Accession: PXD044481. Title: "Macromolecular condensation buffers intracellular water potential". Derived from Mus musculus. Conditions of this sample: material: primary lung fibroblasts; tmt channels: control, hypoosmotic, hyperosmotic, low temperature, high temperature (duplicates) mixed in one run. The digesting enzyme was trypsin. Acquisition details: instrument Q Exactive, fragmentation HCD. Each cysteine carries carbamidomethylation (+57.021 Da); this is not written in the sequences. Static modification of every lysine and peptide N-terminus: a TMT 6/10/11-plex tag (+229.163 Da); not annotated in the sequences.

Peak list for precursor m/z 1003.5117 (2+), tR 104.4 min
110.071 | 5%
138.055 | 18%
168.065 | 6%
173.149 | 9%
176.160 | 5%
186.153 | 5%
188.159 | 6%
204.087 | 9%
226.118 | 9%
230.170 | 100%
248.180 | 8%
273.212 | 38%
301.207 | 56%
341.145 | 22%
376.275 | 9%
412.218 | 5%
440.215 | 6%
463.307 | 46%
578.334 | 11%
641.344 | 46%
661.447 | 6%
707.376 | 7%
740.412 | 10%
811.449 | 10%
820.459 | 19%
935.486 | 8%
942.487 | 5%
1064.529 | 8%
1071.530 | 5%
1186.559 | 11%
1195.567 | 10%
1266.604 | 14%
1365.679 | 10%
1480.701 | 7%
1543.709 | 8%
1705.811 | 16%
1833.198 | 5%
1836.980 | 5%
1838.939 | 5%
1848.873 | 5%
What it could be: {"APQDVAMEDLEDKS": "99%"}
Theoretical neutral mass: 2005.0080 Da | Error: +0.4 ppm | Intensity explained: 81% | Bonds covered: 11 of 13 | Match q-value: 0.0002 | Protein's organism: Mus musculus | Precursor neutral mass: 2005.009 Da
Fragment annotation: 226.118 int PQ, 230.170 whole tag, 273.212 a1, 301.207 b1, 341.145 int PQD, 440.215 int PQDV, 463.307 y2, 578.334 y3, 641.344 b4, 707.376 y4, 740.412 b5, 811.449 b6, 820.459 y5, 935.486 y6, 942.487 b7, 1064.529 y7, 1071.530 b8, 1186.559 b9, 1195.567 y8, 1266.604 y9, 1365.679 y10, 1480.701 y11, 1543.709 b12, 1705.811 y13